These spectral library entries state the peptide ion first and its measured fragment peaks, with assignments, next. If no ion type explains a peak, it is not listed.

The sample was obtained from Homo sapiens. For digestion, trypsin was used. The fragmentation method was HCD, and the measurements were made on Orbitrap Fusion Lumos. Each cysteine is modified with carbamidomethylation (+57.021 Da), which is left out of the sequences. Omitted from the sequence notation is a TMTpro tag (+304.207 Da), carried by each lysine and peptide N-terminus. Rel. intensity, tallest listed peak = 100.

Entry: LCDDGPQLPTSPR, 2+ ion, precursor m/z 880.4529
• 255.145   6 (y2-NH3)
• 272.171   6 (y2)
• 305.214   4 (whole tag)
• 342.177   3 (y3-NH3)
• 359.204   3 (y3)
• 390.304   6 (a1)
• 418.299   17 (b1)
• 540.278   5 (y5-NH3)
• 557.304   21 (y5)
• 578.330   4 (b2)
• 670.388   5 (y6)
• 693.356   11 (b3)
• 808.383   32 (b4)
• 865.404   8 (b5)
• 871.447   8 (p-H2O++)
• 895.500   5 (y8)
• 952.520   100 (y9)
• 1062.521   3 (a7)
• 1067.547   28 (y10)
• 1090.516   16 (b7)
• 1175.604   4 (a8)
• 1182.574   6 (y11)
• 1203.599   16 (b8)
• 1342.605   18 (y12)
ID confidence: secure

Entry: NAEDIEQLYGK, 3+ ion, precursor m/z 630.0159
• 136.076   14 (immonium Y)
• 240.098   13 (internal EQ-H2O)
• 243.134   4 (internal IE)
• 258.108   6 (internal EQ)
• 305.214   4 (whole tag)
• 336.206   2 (y3++)
• 358.161   2 (internal EDI)
• 419.258   6 (b1)
• 451.320   16 (y1)
• 490.295   9 (b2)
• 508.342   63 (y2)
• 619.338   12 (b3)
• 671.405   57 (y3)
• 734.364   100 (b4)
• 784.489   10 (y4)
• 819.453   3 (a5)
• 847.448   36 (b5)
• 895.521   3 (y5-NH3)
• 912.549   2 (y5)
• 976.490   33 (b6)
• 1076.552   3 (a7)
• 1104.548   19 (b7)
• 1217.632   2 (b8)
ID confidence: secure

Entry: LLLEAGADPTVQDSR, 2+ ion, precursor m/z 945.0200
• 175.119   3 (y1)
• 262.151   27 (y2)
• 305.214   5 (whole tag)
• 377.178   2 (y3)
• 390.304   7 (a1)
• 418.299   23 (b1)
• 505.237   3 (y4)
• 531.383   16 (b2)
• 644.467   10 (b3)
• 773.509   11 (b4)
• 784.395   4 (y7-H2O)
• 802.404   100 (y7)
• 844.546   6 (b5)
• 901.567   3 (b6)
• 936.013   4 (p-H2O++)
• 972.604   5 (b7)
• 988.468   2 (y9)
• 1045.489   6 (y10)
• 1087.630   31 (b8)
• 1116.526   10 (y11)
• 1245.569   8 (y12)
• 1358.653   10 (y13)
• 1471.737   12 (y14)
• 1627.885   3 (b13)
ID confidence: secure

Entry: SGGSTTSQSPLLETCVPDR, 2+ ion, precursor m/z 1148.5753
• 175.119   100 (y1)
• 370.172   35 (y3-NH3)
• 387.198   72 (y3)
• 392.247   54 (b1)
• 506.290   21 (b3)
• 593.321   26 (b4)
• 646.298   19 (y5)
• 694.369   31 (b5)
• 747.345   67 (y6)
• 795.417   38 (b6)
• 876.387   40 (y7)
• 882.448   20 (b7)
• 989.472   27 (y8)
• 1010.508   39 (b8)
• 1097.539   69 (b9)
• 1140.069   99 (p-NH3++)
• 1199.607   59 (y10)
• 1200.609   77 (y10 isotope)
• 1286.640   44 (y11)
• 1287.643   59 (y11 isotope)
• 1501.727   28 (y13)
• 1502.732   37 (y13 isotope)
ID confidence: secure

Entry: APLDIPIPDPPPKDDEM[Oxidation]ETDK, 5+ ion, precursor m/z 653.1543
• 183.149   22 (internal PL-CO)
• 185.092   6 (internal PD-CO)
• 211.144   9 (internal PL)
• 213.087   12 (internal PD)
• 305.215   5 (whole tag)
• 310.140   4 (internal PDP)
• 326.171   7 (internal PLD)
• 376.252   32 (b1)
• 451.321   26 (y1)
• 566.348   26 (y2)
• 586.389   5 (b3)
• 643.665   8 (y11+++)
• 667.395   15 (y3)
• 676.015   50 (y12+++)
• 701.416   100 (b4)
• 746.708   8 (y14+++)
• 796.437   7 (y4)
• 814.500   58 (b5)
• 884.466   5 (y10-CH4SO++)
• 916.462   6 (y10++)
• 964.992   8 (y11++)
• 1013.517   6 (y12++)
• 1024.635   6 (b7)
ID confidence: secure